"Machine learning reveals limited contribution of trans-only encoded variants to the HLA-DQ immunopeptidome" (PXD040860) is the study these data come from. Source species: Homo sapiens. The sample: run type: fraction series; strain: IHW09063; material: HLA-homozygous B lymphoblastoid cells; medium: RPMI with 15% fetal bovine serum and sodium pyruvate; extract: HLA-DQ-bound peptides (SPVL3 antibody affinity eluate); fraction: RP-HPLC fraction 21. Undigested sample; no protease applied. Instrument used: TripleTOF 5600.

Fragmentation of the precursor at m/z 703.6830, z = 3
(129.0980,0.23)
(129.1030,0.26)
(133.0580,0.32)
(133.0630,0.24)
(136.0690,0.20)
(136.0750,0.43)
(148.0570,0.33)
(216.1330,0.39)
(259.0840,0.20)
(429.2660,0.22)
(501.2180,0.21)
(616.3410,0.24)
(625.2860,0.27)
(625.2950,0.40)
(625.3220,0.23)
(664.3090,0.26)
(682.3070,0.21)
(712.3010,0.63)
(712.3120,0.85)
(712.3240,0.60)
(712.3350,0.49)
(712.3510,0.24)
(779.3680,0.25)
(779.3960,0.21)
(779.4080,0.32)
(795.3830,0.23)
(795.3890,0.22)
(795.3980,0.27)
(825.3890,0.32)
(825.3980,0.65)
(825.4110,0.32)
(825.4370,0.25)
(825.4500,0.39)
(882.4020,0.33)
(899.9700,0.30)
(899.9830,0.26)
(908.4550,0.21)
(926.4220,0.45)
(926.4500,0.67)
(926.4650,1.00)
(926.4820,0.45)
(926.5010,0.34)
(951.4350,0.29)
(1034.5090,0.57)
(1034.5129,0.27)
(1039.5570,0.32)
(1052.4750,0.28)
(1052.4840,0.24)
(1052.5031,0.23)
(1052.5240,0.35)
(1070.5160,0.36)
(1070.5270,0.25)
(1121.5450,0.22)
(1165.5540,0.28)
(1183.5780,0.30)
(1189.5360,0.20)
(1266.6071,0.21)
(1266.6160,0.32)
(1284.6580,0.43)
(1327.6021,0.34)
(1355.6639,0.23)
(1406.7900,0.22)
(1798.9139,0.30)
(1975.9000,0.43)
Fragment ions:
148.0570 y1 +E
625.2860 y5
712.3120 y6 +S
825.3980 y7 +L
926.4500 y8 +T
1039.5570 y9 +L
682.3070 b6
795.3890 b7 +L
882.4020 b8 +S
1070.5160 b10 +ST
1183.5780 b11 +L
1284.6580 b12 +T
1798.9139 b17
899.9700 b17++
908.4550 y8-H2O
664.3090 b6-H2O
951.4350 b9-H2O
1052.4840 b10-H2O
1165.5540 b11-H2O
1266.6160 b12-H2O
216.1330 a2
429.2660 internal TLTL
136.0750 imm(Y)
Suggested sequence: KDSTYSLSSTLTLSKADYE
Assignment confidence: almost certain
Modifications: none
Chemical formula: C91H145N21O36
Calculated monoisotopic mass: 2108.0161 Da
Precursor mass error: +5.2 ppm
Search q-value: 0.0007
Measured neutral mass: 2108.027 Da
Residues whose order the peaks leave open: K1-S6, S9-T10, K15-D17